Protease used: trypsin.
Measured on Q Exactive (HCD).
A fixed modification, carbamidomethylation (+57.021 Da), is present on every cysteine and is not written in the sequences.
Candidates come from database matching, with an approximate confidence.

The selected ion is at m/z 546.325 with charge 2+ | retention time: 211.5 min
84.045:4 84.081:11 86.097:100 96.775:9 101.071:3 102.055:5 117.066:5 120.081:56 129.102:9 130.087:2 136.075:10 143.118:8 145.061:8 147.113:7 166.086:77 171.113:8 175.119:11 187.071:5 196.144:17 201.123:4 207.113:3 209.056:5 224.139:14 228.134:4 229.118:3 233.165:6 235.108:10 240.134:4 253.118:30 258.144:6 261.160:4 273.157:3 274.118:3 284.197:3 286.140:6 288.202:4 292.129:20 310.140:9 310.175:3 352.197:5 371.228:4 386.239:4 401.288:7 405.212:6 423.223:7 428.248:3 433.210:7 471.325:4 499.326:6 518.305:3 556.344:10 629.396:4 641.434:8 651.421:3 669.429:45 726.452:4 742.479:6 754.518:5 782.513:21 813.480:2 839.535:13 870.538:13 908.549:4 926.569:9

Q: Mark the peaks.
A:
166.09  y1
253.12  y2
310.14  y3
423.22  y4
273.16  b3
386.24  b4
499.33  b5
556.34  b6
669.43  b7
782.51  b8
839.54  b9
926.57  b10
235.11  y2-H2O
292.13  y3-H2O
405.21  y4-H2O
651.42  b7-H2O
908.55  b10-H2O
471.33  a5
641.43  a7
754.52  a8
117.07  int(GS-CO)
143.12  int(LG-CO)
145.06  int(GS)
171.11  int(LG)
201.12  int(SL)
240.13  int(GSL-H2O)
258.14  int(GSL)
284.20  int(LLG)
371.23  int(GSLL)
84.08  immonium K-NH3
86.10  immonium L/I
120.08  immonium F

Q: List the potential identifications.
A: KGSLLGIIGSF - confident

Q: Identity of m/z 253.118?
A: The peak at m/z 253.118 belongs to y2, i.e. the last 2 residues (SF), charge 1+.

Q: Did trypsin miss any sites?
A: 1 left uncut: after K1.

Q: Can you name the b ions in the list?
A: b3, b4, b5, b6, b7, b8, b9 and b10.

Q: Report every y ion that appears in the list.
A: y1, y2, y3 and y4.